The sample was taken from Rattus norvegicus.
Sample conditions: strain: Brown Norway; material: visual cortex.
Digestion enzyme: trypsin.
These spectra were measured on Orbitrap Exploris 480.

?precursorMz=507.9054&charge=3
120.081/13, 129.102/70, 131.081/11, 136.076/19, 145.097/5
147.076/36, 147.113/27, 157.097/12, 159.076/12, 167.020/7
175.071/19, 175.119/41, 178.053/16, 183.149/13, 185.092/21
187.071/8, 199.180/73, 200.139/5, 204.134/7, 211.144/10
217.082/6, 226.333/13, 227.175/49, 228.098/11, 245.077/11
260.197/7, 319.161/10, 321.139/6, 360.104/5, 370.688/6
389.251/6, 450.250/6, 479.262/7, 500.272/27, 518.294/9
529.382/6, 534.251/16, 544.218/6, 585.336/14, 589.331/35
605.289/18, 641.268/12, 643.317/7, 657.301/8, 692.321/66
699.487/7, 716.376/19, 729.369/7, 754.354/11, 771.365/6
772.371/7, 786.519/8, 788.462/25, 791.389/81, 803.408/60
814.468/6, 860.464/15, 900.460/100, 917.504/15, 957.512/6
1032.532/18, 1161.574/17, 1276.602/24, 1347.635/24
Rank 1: SSAN(deam)EDEAKAETIR
Estimated confidence: confident
Formula: C60H100N18O28
Calculated mass: 1520.6954 Da
Precursor error: -0.7 ppm
Cleavages seen: 10 of 13
Protein: Synapsin-2 (Syn2, Q63537)
Protein positions: 561-574
Explained peaks:
120.081/13 (unknown), 129.102/70 (unknown), 131.081/11 (unknown), 136.076/19 (unknown), 145.097/5 (unknown)
147.076/36 (a_2), 147.113/27 (unknown), 157.097/12 (unknown), 159.076/12 (unknown), 167.020/7 (unknown)
175.071/19 (b_2), 175.119/41 (y_1), 178.053/16 (unknown), 183.149/13 (unknown), 185.092/21 (unknown)
187.071/8 (unknown), 199.180/73 (unknown), 200.139/5 (unknown), 204.134/7 (unknown), 211.144/10 (unknown)
217.082/6 (unknown), 226.333/13 (unknown), 227.175/49 (unknown), 228.098/11 (b_3-H2O), 245.077/11 (unknown)
260.197/7 (unknown), 319.161/10 (unknown), 321.139/6 (unknown), 360.104/5 (N(deam)ED internal), 370.688/6 (unknown)
389.251/6 (y_3), 450.250/6 (y_8-H2O++), 479.262/7 (unknown), 500.272/27 (unknown), 518.294/9 (y_4)
529.382/6 (unknown), 534.251/16 (unknown), 544.218/6 (unknown), 585.336/14 (unknown), 589.331/35 (y_5)
605.289/18 (unknown), 641.268/12 (unknown), 643.317/7 (unknown), 657.301/8 (unknown), 692.321/66 (unknown)
699.487/7 (unknown), 716.376/19 (unknown), 729.369/7 (unknown), 754.354/11 (unknown), 771.365/6 (unknown)
772.371/7 (unknown), 786.519/8 (unknown), 788.462/25 (y_7), 791.389/81 (unknown), 803.408/60 (unknown)
814.468/6 (unknown), 860.464/15 (unknown), 900.460/100 (unknown), 917.504/15 (y_8), 957.512/6 (unknown)
1032.532/18 (y_9), 1161.574/17 (y_10), 1276.602/24 (y_11), 1347.635/24 (y_12)